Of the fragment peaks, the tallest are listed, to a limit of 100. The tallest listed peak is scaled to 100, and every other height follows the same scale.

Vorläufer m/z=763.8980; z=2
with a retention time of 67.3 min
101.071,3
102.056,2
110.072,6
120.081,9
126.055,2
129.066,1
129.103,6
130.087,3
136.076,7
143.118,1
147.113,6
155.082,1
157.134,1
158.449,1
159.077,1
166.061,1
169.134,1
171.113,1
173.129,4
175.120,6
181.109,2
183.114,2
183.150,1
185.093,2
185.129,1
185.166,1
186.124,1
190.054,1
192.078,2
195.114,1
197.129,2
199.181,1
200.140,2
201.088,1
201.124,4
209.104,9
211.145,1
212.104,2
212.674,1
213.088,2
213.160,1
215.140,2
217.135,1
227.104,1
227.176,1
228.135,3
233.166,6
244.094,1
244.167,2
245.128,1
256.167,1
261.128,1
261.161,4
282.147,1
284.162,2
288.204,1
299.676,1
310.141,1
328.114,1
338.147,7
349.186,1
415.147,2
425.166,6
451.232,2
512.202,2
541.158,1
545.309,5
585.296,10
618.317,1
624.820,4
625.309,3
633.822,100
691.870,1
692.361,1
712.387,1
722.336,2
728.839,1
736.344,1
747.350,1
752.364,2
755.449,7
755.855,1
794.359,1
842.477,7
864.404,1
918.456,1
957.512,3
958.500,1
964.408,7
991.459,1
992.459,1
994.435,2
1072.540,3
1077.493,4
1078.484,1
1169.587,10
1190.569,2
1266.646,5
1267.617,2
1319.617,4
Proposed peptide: LFPPDDSPLPVSSR (very strong)
Modifications: none; Chemical formula: C69H107N17O22; Theoretical neutral mass: 1525.7777 Da; Matched intensity: 56%; Bonds covered: 9 of 13; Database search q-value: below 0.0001; Protein match: Serine/arginine-rich splicing factor 11 (SRSF11, Q05519); Species: Homo sapiens; Observed mass: 1525.781 Da
Peak labels: {"imm(F)": 120.08, "int PV-CO": 169.13, "y1": 175.12, "int PL-CO": 183.15, "int SP": 185.09, "int PP": 195.11, "int PV": 197.13, "int PL": 211.15, "int PD": 213.09, "a2": 233.17, "y2-NH3": 245.13, "b2": 261.16, "int PVS": 284.16, "int PPD": 310.14, "int PDD": 328.11, "y3": 349.19, "int PDDS": 415.15, "int PPDDS": 512.20, "y5": 545.31, "y11++": 585.30, "y12-H2O++": 624.82, "y12-NH3++": 625.31, "y12++": 633.82, "y7": 755.45, "y8": 842.48, "y9": 957.51, "y10": 1072.54, "y11": 1169.59, "y12": 1266.65}

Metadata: The analysed material came from Homo sapiens. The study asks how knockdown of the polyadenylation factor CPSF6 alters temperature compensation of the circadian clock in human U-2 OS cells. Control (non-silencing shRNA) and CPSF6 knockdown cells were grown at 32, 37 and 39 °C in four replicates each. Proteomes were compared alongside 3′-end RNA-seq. Sample details: strain: U-2 OS; material: cells. Digestion of the proteins employed trypsin. Tandem mass spectra were obtained on Q Exactive HF by means of HCD fragmentation.